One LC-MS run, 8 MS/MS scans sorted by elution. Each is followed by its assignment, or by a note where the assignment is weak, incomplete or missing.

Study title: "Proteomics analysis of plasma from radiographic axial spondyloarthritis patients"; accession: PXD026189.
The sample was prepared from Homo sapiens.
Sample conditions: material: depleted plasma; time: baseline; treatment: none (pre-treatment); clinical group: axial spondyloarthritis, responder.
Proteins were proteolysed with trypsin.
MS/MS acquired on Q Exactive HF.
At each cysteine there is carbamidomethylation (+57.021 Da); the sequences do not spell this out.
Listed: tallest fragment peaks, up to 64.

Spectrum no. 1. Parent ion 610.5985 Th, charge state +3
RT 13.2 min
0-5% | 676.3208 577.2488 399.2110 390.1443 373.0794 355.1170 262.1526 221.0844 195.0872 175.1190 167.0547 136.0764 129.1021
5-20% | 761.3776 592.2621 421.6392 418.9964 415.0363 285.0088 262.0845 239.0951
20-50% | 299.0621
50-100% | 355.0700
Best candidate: TCQAWSSM(ox)TPHQHSR
ID confidence: 99%
Calculated monoisotopic mass: 1828.7733 Da | Error: +0.2 ppm
Assignments: [(175.1190, "y1"), (262.0845, "b2"), (262.1526, "y2"), (390.1443, "b3"), (399.2110, "y3"), (592.2621, "y10^2+"), (761.3776, "y6")]

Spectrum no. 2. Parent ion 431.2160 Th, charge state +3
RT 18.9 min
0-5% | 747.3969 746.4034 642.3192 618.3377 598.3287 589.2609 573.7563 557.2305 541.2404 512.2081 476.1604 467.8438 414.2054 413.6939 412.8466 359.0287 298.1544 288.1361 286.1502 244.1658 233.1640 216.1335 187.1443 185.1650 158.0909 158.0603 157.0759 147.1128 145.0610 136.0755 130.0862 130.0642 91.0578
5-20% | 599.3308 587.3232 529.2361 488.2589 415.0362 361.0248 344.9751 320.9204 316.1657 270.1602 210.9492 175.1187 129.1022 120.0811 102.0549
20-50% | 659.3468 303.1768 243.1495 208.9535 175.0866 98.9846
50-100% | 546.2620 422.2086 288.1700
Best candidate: no peptide assigned

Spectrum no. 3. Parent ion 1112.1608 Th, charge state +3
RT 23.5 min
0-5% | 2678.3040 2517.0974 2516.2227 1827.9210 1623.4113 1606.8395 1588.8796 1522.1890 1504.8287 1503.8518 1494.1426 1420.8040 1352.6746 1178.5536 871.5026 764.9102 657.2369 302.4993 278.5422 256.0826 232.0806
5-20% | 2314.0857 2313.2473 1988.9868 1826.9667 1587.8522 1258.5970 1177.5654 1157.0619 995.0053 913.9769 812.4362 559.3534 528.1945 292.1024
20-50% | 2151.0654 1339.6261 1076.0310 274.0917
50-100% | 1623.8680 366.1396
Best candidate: no peptide assigned

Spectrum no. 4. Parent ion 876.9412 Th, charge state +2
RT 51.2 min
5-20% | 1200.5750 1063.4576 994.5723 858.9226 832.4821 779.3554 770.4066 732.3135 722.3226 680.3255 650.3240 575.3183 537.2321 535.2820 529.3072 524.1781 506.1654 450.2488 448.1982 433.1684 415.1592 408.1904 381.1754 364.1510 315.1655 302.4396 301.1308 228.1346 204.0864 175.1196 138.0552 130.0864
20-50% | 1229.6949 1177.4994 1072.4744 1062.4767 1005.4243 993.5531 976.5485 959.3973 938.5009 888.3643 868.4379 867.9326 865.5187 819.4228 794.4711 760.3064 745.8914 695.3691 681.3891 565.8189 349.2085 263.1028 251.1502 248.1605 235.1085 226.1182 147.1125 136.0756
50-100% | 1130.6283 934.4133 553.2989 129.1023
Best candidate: DFTCVHQALKGFTTK
ID confidence: 99%
Calculated monoisotopic mass: 1751.8665 Da | Error: +0.8 ppm | Taxon: Homo sapiens
Assignments: [(129.1023, "y1-H2O"), (130.0864, "y1-NH3"), (147.1125, "y1"), (235.1085, "a2"), (248.1605, "y2"), (263.1028, "b2"), (349.2085, "y3"), (364.1510, "b3"), (506.1654, "b4-H2O"), (524.1781, "b4"), (535.2820, "y5-H2O"), (553.2989, "y5"), (565.8189, "y10^2+"), (681.3891, "y6"), (695.3691, "y12^2+"), (732.3135, "a6"), (745.8914, "y13^2+"), (760.3064, "b6"), (794.4711, "y7"), (819.4228, "y14^2+"), (865.5187, "y8"), (867.9326, "prec-H2O^2+"), (868.4379, "prec-NH3^2+"), (888.3643, "b7"), (959.3973, "b8"), (976.5485, "y9-NH3"), (993.5531, "y9"), (1072.4744, "b9"), (1130.6283, "y10"), (1200.5750, "b10"), (1229.6949, "y11")]
Probable co-eluting peptide: DKATFGCHDGYSLDGPEEIECTK/3 at m/z 877.05, with b3 315.1655, y3 408.1904, y4 537.2321, y6 779.3554, y9 1062.4767, y10 1177.4994

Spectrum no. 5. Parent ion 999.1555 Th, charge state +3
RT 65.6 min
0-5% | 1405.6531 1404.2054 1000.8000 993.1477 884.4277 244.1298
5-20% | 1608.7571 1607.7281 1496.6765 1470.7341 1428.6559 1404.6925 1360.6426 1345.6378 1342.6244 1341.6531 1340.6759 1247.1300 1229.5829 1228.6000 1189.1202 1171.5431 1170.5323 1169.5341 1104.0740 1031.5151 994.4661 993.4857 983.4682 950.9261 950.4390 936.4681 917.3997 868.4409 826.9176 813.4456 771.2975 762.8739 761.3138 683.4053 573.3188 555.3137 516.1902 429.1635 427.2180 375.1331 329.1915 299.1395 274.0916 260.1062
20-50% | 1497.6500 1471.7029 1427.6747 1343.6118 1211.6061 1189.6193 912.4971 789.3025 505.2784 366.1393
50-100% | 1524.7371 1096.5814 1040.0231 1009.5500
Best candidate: unidentified

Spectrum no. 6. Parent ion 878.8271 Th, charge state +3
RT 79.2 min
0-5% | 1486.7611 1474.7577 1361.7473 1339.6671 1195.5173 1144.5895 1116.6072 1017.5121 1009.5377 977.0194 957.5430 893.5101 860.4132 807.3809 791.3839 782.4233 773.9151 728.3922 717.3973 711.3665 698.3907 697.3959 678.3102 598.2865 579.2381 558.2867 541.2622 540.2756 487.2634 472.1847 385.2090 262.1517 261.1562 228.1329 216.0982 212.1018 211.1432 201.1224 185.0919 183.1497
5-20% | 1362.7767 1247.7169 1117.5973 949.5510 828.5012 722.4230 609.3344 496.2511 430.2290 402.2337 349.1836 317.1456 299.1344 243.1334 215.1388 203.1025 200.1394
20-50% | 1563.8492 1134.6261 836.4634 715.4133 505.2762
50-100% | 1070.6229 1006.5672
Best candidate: unidentified

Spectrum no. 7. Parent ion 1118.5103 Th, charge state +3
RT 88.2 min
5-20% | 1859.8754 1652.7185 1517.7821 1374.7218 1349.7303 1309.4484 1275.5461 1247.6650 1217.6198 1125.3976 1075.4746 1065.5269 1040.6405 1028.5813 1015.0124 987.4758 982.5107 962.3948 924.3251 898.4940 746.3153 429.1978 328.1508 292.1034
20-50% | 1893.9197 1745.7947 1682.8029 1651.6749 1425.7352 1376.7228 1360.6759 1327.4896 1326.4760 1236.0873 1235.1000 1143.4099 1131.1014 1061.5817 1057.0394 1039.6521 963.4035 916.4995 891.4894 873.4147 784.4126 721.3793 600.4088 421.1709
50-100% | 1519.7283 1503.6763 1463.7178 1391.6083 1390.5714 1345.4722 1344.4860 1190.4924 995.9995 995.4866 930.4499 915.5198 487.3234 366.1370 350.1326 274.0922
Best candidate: not identified

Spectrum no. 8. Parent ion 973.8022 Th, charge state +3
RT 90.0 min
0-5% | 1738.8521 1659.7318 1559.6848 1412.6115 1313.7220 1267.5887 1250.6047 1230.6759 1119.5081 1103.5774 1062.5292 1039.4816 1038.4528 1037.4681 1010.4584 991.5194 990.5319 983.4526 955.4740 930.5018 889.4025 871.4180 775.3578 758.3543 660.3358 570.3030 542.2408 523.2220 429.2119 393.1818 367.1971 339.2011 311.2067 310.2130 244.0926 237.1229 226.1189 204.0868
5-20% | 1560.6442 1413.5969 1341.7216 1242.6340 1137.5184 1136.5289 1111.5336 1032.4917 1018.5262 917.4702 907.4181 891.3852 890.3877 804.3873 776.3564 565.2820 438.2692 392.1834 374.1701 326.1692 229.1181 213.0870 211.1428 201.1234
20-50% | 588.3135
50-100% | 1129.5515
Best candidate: unassigned
Some peaks fit a peptide that may have been co-isolated: EVYM(ox)PSSIFQDDFVIPDISEPGTWK/3 at m/z 972.79, with b2 229.1181, b3 392.1834, y5 588.3135, y7 804.3873, y8 917.4702, y10 1129.5515, y11 1242.6340